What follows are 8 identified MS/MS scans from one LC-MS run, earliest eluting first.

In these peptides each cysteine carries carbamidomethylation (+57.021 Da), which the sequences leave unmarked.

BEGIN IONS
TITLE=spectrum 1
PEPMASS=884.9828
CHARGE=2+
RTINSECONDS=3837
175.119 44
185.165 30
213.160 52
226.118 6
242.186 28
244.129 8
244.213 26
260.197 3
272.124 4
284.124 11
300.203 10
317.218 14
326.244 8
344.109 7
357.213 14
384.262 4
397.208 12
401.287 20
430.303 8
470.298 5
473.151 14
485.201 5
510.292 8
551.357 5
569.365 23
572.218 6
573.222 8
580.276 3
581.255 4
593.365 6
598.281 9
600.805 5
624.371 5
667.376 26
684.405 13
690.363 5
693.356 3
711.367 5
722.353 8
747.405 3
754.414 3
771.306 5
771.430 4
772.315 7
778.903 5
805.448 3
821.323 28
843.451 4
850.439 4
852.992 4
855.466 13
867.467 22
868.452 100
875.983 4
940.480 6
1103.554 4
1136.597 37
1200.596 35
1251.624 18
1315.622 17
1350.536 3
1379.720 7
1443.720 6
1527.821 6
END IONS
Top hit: VLLKDPYAM[Oxidation]EYIGLK (0.99)
Mods: oxidation on M9; Monoisotopic mass: 1767.9481 Da; Explained intensity: 42%; Order not fixed by the main ion series: V1-L2, P6-Y7, A8-E10, L14-K15
Fragment ions:
| m/z | ion |
|---|---|
| 213.160 | b2 |
| 1136.597 | y10-CH4SO |
| 1200.596 | y10 |
| 185.165 | a2 |
| 242.186 | y2-H2O |
| 569.365 | b5 |
| 1251.624 | y11-CH4SO |
| 1315.622 | y11 |
| 357.213 | int(LKD) |
| 317.218 | y3 |
| 430.303 | y4 |
| 326.244 | b3 |
| 1379.720 | y12-CH4SO |
| 593.365 | y5 |
| 940.480 | y8 |
| 1443.720 | y12 |
| 771.306 | int(PYAM[Oxidation]EY) |
| 600.805 | y10++ |
| 470.298 | int(LLKD) |
| 551.357 | b5-H2O |
| 778.903 | y13++ |
| 875.983 | prec-H2O++ |
| 805.448 | y7-CH4SO |
| 260.197 | y2 |

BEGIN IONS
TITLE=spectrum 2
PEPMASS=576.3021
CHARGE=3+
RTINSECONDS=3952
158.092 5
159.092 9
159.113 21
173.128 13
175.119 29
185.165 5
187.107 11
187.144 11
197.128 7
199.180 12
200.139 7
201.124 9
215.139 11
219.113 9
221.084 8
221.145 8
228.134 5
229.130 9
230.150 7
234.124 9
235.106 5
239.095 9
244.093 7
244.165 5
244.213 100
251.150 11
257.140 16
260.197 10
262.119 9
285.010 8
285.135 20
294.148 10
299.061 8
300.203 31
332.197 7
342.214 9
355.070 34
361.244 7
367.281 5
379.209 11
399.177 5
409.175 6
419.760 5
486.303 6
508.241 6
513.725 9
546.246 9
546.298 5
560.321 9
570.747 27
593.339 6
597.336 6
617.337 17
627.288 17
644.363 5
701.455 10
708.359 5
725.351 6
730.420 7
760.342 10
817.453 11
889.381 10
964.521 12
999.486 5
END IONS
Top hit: HFNFVDEHNLLTLK (0.99)
Mods: none; Monoisotopic mass: 1725.8839 Da; Explained intensity: 22%; Order not fixed by the main ion series: H1-F2, V5-D6, L13-K14
Fragment ions:
| m/z | ion |
|---|---|
| 570.747 | b9++ |
| 285.135 | b2 |
| 627.288 | b10++ |
| 257.140 | a2 |
| 760.342 | b6 |
| 260.197 | y2 |
| 889.381 | b7 |
| 701.455 | y6 |
| 513.725 | b8++ |
| 546.246 | b4 |
| 361.244 | y3 |
| 725.351 | b12-H2O++ |
| 399.177 | b3 |
| 419.760 | y7++ |

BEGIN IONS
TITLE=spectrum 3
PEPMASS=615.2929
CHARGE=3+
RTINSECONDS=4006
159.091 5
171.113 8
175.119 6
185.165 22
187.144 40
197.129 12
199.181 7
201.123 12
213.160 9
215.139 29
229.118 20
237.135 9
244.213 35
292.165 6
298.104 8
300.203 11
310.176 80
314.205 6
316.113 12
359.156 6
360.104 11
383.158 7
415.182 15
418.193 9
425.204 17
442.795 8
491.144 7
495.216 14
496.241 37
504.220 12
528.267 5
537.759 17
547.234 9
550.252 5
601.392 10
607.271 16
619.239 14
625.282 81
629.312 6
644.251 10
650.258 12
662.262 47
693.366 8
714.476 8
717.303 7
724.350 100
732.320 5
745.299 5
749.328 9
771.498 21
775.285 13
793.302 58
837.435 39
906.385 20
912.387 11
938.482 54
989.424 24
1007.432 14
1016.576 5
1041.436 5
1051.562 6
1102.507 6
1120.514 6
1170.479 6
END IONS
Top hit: SSKDEDMLTLVEADYK (0.99)
Mods: none; Monoisotopic mass: 1842.8557 Da; Explained intensity: 77%; Order not fixed by the main ion series: S1-D4, Y15-K16
Fragment ions:
| m/z | ion |
|---|---|
| 724.350 | y6 |
| 625.282 | y5 |
| 310.176 | y2 |
| 793.302 | b7 |
| 938.482 | y8 |
| 662.262 | b6 |
| 187.144 | int(LT-CO) |
| 837.435 | y7 |
| 496.241 | y4 |
| 215.139 | int(LT) |
| 989.424 | b9-H2O |
| 185.165 | int(LV-CO) |
| 229.118 | int(VE) |
| 906.385 | b8 |
| 425.204 | y3 |
| 607.271 | y5-H2O |
| 415.182 | int(VEAD) |
| 495.216 | b9-H2O++ |
| 1007.432 | b9 |
| 775.285 | b7-H2O |
| 197.129 | int(LT-H2O) |
| 201.123 | int(VE-CO) |
| 316.113 | int(EAD) |
| 504.220 | b9++ |
| 360.104 | int(DED) |
| 644.251 | b6-H2O |
| 213.160 | int(LV) |
| 418.193 | b4 |
| 547.234 | b5 |
| 298.104 | int(EAD-H2O) |
| 491.144 | int(DEDM) |
| 292.165 | y2-H2O |
| 314.205 | int(TLV) |
| 1120.514 | b10 |
| 1102.507 | b10-H2O |
| 1051.562 | y9 |

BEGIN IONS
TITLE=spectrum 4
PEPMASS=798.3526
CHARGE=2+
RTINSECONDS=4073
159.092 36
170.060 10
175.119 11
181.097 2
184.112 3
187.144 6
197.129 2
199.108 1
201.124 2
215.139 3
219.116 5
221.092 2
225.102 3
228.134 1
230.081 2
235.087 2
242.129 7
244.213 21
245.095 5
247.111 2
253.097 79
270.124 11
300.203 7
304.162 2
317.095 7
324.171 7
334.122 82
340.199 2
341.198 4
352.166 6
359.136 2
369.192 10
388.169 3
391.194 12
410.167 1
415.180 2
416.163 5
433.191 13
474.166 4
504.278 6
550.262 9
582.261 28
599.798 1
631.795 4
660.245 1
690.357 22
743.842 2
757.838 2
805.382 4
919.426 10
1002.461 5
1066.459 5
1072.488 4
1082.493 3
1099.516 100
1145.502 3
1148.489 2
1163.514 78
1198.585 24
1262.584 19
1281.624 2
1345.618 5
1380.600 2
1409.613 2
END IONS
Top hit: WM[Oxidation]VPM[Oxidation]NDWISER (0.99)
Mods: oxidation on M2 and oxidation on M5; Monoisotopic mass: 1594.6908 Da; Explained intensity: 72%; Order not fixed by the main ion series: none
Fragment ions:
| m/z | ion |
|---|---|
| 1099.516 | y9-CH4SO |
| 334.122 | b2 |
| 1163.514 | y9 |
| 159.092 | Imm-W |
| 582.261 | y9++ |
| 1198.585 | y10-CH4SO |
| 690.357 | y5 |
| 1262.584 | y10 |
| 433.191 | b3 |
| 391.194 | y3 |
| 270.124 | b2-CH4SO |
| 175.119 | y1 |
| 919.426 | y7 |
| 369.192 | b3-CH4SO |
| 550.262 | y9-CH4SO++ |
| 504.278 | y4 |
| 219.116 | int(M[Oxidation]V-CO) |
| 245.095 | int(PM[Oxidation]) |
| 1002.461 | y8-CH4SO |
| 1345.618 | y11-CH4SO |
| 1066.459 | y8 |
| 805.382 | y6 |
| 631.795 | y10++ |
| 474.166 | int(PM[Oxidation]ND) |
| 1145.502 | y9-H2O |
| 415.180 | b3-H2O |
| 304.162 | y2 |
| 247.111 | int(M[Oxidation]V) |
| 1409.613 | y11 |
| 201.124 | int(IS) |
| 359.136 | int(PM[Oxidation]N) |
| 197.129 | int(VP) |
| 599.798 | y10-CH4SO++ |
| 660.245 | int(PM[Oxidation]NDW) |

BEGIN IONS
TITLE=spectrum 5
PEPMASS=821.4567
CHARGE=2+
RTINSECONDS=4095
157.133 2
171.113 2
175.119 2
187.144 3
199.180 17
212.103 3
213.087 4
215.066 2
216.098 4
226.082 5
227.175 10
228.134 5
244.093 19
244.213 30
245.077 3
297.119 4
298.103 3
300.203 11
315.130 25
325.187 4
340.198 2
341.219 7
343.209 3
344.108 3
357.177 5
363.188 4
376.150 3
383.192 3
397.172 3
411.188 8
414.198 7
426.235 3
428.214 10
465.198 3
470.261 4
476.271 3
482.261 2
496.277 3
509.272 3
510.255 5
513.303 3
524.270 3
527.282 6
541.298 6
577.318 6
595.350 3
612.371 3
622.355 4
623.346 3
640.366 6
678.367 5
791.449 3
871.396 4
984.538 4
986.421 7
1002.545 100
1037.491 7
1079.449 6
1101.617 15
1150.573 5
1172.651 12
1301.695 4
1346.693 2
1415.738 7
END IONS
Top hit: LLNEAVPNLTTLSEK (0.99)
Mods: none; Monoisotopic mass: 1640.8985 Da; Explained intensity: 70%; Order not fixed by the main ion series: P7-N8, S13-K15
Fragment ions:
| m/z | ion |
|---|---|
| 1002.545 | y9 |
| 315.130 | int(NEA) |
| 244.093 | int(NE) |
| 199.180 | a2 |
| 1101.617 | y10 |
| 1172.651 | y11 |
| 227.175 | b2 |
| 428.214 | int(LNEA) |
| 341.219 | b3 |
| 414.198 | int(NEAV) |
| 1415.738 | y13 |
| 640.366 | b6 |
| 541.298 | b5 |
| 527.282 | int(PNLTT) |
| 577.318 | y5 |
| 228.134 | int(LN) |
| 357.177 | int(LNE) |
| 678.367 | y6 |
| 226.082 | int(NE-H2O) |
| 984.538 | y9-H2O |
| 363.188 | y3 |
| 297.119 | int(NEA-H2O) |
| 1301.695 | y12 |
| 622.355 | b6-H2O |
| 470.261 | b4 |
| 216.098 | int(NE-CO) |
| 325.187 | int(PNL) |
| 791.449 | y7 |
| 426.235 | int(PNLT) |
| 476.271 | y4 |
| 212.103 | int(PN) |
| 623.346 | b6-NH3 |
| 524.270 | b5-NH3 |
| 513.303 | a5 |
| 612.371 | a6 |
Probable second peptide in the scan: IGSLEVHEGDILTIDGSTGCVYK, 3+, precursor 821.74. Ions: b2 171.113, y8 871.396, y9 986.421, b10 1037.491, b11 1150.573

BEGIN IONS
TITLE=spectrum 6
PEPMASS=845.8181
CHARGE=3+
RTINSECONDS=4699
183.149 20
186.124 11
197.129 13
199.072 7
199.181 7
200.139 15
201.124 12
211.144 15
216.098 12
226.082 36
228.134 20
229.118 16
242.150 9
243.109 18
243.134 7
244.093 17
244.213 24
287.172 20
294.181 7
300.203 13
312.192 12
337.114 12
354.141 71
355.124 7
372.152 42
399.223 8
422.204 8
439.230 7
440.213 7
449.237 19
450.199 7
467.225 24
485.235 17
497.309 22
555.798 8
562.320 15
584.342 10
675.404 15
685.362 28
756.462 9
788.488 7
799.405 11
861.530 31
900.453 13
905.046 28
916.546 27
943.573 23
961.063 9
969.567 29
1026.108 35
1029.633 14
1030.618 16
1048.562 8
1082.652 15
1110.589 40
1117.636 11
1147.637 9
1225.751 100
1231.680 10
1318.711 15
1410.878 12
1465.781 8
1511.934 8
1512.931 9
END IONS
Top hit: ENQLLESPITGKPVIGAIILSSQK (0.99)
Mods: none; Monoisotopic mass: 2534.4320 Da; Explained intensity: 67%; Order not fixed by the main ion series: E1-N2, P8-I9, G11-K12, P13-V14, G16-A17, S21-K24
Fragment ions:
| m/z | ion |
|---|---|
| 1225.751 | y12 |
| 354.141 | b3-H2O |
| 372.152 | b3 |
| 226.082 | b2-H2O |
| 1026.108 | y20++ |
| 861.530 | y17++ |
| 969.567 | y19++ |
| 905.046 | y18++ |
| 916.546 | y9 |
| 467.225 | b4-H2O |
| 497.309 | int(PITGK) |
| 287.172 | int(TGK) |
| 183.149 | int(PI-CO) |
| 449.237 | y4 |
| 243.109 | int(NQ) |
| 244.093 | b2 |
| 485.235 | b4 |
| 211.144 | int(PI) |
| 562.320 | y5 |
| 1082.652 | y21++ |
| 675.404 | y6 |
| 1029.633 | y10 |
| 197.129 | int(PV) |
| 1410.878 | y14 |
| 312.192 | int(PIT) |
| 216.098 | a2 |
| 201.124 | int(LS) |
| 186.124 | int(GK) |
| 242.150 | int(QL) |
| 756.462 | y15++ |
| 961.063 | y19-NH3++ |
| 399.223 | int(SPIT) |
| 243.134 | int(LE) |
| 294.181 | int(PIT-H2O) |
| 788.488 | y7 |
| 355.124 | b3-NH3 |

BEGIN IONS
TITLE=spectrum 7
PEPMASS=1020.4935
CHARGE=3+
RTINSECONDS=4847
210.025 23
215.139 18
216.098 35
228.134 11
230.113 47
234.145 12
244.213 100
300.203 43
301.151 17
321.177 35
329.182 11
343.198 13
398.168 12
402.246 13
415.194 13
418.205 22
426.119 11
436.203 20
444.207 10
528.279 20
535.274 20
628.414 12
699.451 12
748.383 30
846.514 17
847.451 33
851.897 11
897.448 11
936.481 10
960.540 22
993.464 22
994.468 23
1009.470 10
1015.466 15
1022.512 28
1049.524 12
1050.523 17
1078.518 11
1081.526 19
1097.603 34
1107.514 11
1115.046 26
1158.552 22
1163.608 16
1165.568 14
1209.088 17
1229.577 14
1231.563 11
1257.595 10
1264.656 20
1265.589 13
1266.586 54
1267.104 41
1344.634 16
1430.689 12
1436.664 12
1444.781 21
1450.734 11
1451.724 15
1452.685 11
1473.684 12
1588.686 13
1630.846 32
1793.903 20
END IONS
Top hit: AQTNIDSTGQSYYGESFLHIVNVVDSSK (0.99)
Mods: none; Monoisotopic mass: 3058.4520 Da; Explained intensity: 41%; Order not fixed by the main ion series: A1-Q2, G9-Q10, S11-Y12, G14-E15, S16-L18, N22-V23, S27-K28
Fragment ions:
| m/z | ion |
|---|---|
| 1266.586 | y23++ |
| 321.177 | y3 |
| 1097.603 | y10 |
| 847.451 | y8 |
| 1630.846 | y15 |
| 748.383 | y7 |
| 1022.512 | y18++ |
| 1115.046 | y20++ |
| 960.540 | y9 |
| 1444.781 | y13 |
| 436.203 | y4 |
| 528.279 | b5 |
| 535.274 | y5 |
| 1793.903 | y16 |
| 1209.088 | y22++ |
| 301.151 | b3 |
| 1165.568 | y21++ |
| 415.194 | b4 |
| 1430.689 | y26++ |
| 234.145 | y2 |
| 398.168 | b4-NH3 |
| 897.448 | y16++ |
| 329.182 | int(TNI) |
| 444.207 | int(TNID) |
| 1257.595 | y23-H2O++ |

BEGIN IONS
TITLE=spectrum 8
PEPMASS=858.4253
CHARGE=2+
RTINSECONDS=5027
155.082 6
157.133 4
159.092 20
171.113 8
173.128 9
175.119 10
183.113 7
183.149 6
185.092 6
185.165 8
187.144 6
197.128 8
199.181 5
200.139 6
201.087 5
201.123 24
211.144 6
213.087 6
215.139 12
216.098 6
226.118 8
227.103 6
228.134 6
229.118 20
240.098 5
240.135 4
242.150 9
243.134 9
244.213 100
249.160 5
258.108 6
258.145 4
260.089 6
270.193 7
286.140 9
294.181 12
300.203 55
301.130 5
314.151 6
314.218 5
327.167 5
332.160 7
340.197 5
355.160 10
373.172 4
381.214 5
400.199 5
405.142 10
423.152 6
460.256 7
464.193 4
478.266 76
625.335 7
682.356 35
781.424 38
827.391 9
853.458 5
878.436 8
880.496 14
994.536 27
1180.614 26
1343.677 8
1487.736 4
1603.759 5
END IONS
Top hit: IDGSYWNVVGFPSFK (0.99)
Mods: none; Monoisotopic mass: 1714.8355 Da; Explained intensity: 50%; Order not fixed by the main ion series: I1-D2, F14-K15
Fragment ions:
| m/z | ion |
|---|---|
| 478.266 | y4 |
| 781.424 | y7 |
| 682.356 | y6 |
| 994.536 | y9 |
| 1180.614 | y10 |
| 201.123 | a2 |
| 159.092 | Imm-W |
| 229.118 | b2 |
| 880.496 | y8 |
| 294.181 | y2 |
| 355.160 | b4-H2O |
| 286.140 | b3 |
| 1343.677 | y11 |
| 625.335 | y5 |
| 460.256 | y4-H2O |
| 332.160 | int(FPS) |
| 314.151 | int(FPS-H2O) |
| 185.092 | int(PS) |
| 260.089 | int(DGS) |
| 423.152 | int(DGSY) |
| 400.199 | int(WNV) |
| 381.214 | y3 |
| 301.130 | int(WN) |
| 373.172 | b4 |
| 464.193 | int(YWN) |
| 258.145 | a3 |
| 1487.736 | y13 |

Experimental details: Species: Entamoeba histolytica HM-1:IMSS. Conditions of this sample: strain: HM-1:IMSS; material: trophozoites; genotype: empty vector (pEhEx-HA mock); treatment: DSP crosslinking; medium: BIS medium; extract: anti-HA co-immunoprecipitation eluate. The digestion used trypsin. Instrument used: Orbitrap Fusion Lumos.